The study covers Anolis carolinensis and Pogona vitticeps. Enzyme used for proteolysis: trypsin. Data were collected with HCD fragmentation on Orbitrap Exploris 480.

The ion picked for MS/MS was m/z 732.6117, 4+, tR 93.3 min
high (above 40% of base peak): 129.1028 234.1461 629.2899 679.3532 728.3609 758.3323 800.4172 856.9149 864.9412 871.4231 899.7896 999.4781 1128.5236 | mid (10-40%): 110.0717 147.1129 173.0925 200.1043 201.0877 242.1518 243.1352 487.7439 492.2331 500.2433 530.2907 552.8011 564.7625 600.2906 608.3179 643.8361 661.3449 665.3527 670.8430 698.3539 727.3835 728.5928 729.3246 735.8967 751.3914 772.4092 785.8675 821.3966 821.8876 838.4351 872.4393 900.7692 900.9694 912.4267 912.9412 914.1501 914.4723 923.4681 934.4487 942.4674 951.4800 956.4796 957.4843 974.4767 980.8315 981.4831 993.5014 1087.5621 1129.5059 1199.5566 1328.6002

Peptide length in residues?
It contains 27 residues.

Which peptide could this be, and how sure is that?
KGLESEKSDIQAALEEAEGALEHEESK, 99%

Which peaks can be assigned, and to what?
129.1028: y1-H2O; 999.4781: y9; 679.3532: b13²⁺; 864.9412: b16²⁺; 871.4231: y7; 758.3323: y6; 800.4172: b15²⁺; 629.2899: y5; 856.9149: y16²⁺; 234.1461: y2; 1128.5236: y10; 728.3609: precursor-NH3⁴⁺; 500.2433: y9²⁺; 735.8967: b14²⁺; 643.8361: b12²⁺; 1199.5566: y11; 942.4674: y8; 785.8675: y14²⁺; 729.3246: y13²⁺; 821.3966: y15²⁺; 243.1352: internal-LE; 608.3179: b11²⁺; 727.3835: b14-NH3²⁺; 487.7439: b9²⁺; 110.0717: immonium H; 1328.6002: y12; 1087.5621: b10; 670.8430: b13-NH3²⁺; 600.2906: y11²⁺; 147.1129: y1; 974.4767: b9; 492.2331: y4; 242.1518: internal-IQ; 564.7625: y10²⁺; 200.1043: internal-QA; 201.0877: internal-EA; 956.4796: b9-H2O; 993.5014: b19²⁺; 912.4267: y17-NH3²⁺; 173.0925: y3-H2O²⁺

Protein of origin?
LOW QUALITY PROTEIN: myosin-7B (MYH7B, A0ABM5G4M9, Pogona vitticeps), residues 1544 to 1570.

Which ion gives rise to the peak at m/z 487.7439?
m/z 487.7439 is labelled b9²⁺, which refers to the first 9 residues (KGLESEKSD), charge 2+.

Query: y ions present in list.
y1, y2, y4, y5, y6, y7, y8, y9, y10, y11, y12, y13, y14, y15 and y16.

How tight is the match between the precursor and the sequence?
Using the theoretical m/z of 732.6084, one obtains an error of +4.6 ppm.